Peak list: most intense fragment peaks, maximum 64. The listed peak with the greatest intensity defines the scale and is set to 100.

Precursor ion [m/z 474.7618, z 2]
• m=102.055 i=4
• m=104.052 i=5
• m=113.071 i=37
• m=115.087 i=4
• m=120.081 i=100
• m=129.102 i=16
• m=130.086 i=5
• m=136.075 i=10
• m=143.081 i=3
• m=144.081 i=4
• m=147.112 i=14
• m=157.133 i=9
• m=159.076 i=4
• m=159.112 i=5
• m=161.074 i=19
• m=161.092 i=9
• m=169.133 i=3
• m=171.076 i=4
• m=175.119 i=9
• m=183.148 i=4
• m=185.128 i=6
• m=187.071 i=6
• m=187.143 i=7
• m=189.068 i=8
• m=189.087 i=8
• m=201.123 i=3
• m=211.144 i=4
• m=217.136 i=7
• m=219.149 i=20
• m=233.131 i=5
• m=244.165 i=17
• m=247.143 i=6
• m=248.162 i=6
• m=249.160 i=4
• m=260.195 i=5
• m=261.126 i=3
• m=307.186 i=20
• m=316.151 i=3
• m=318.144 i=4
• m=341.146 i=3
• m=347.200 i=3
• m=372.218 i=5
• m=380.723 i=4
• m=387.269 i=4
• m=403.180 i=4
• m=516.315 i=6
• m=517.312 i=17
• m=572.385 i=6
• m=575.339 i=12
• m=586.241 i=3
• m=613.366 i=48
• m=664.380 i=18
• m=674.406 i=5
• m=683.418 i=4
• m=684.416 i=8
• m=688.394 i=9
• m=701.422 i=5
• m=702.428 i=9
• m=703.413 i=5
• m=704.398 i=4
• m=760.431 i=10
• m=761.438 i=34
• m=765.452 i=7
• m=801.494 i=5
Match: TSFPELVR
Match probability: 99%
Could also be: -
Modified residues: none
Elemental formula: C43H69N11O13
Precursor error: +1.5 ppm
Cleavages seen: 5 of 7
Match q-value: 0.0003
Order not shown by the fragments: T1-S2, L6-V7
Ions assigned: y1 175.119, y3 387.269, y4 516.315, y5 613.366, y5(2+) 307.186, y6 760.431, y6(2+) 380.723, b2 189.087, b2-18 171.076, b3-18 318.144, a2 161.092, E immonium 102.055, F immonium 120.081

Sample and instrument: Protease for the digest: trypsin. Which instrument and fragmentation? Orbitrap Exploris 480 and HCD.